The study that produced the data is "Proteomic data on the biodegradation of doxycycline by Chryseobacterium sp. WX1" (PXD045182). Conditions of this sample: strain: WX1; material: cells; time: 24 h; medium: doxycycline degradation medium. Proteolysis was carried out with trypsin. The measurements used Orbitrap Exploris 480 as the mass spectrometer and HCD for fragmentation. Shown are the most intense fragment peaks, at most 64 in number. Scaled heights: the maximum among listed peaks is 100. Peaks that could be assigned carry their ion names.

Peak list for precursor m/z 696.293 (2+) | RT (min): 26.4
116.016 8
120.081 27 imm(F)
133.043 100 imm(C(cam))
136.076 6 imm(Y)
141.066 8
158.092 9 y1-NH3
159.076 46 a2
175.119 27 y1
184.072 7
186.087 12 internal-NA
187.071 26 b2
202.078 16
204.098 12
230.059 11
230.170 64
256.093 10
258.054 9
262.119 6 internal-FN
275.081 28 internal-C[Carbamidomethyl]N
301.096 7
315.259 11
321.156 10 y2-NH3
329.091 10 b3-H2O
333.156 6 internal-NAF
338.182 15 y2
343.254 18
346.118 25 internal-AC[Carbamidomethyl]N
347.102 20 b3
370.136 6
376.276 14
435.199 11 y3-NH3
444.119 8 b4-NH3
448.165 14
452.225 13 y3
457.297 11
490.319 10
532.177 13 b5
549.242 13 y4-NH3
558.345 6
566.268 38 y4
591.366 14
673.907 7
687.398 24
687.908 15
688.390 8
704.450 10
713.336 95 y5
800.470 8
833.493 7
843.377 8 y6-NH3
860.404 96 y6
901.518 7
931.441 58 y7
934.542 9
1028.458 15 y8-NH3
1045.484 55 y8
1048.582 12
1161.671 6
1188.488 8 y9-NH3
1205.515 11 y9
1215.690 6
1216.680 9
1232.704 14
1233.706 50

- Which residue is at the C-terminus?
  R, that is, arginine.

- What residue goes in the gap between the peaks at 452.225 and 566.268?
  Measured gap 114.043 versus residue mass 114.043: a match to asparagine (N).

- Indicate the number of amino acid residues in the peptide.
  11 residues.

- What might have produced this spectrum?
  DAC[Carbamidomethyl]NAFFNNYR
Confidence: 0.99
Other possibilities: n/a

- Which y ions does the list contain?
  y1, y2, y3, y4, y5, y6, y7, y8 and y9.

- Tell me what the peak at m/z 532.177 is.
  Peak at m/z 532.177, assigned b5: the first 5 residues (DACNA), charge 1+.

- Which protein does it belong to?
  DUF349 domain-containing protein (EG352_19055, A0AAD1DWN7, Chryseobacterium indologenes), residues 434 to 444; number of other genes with the same peptide: 4.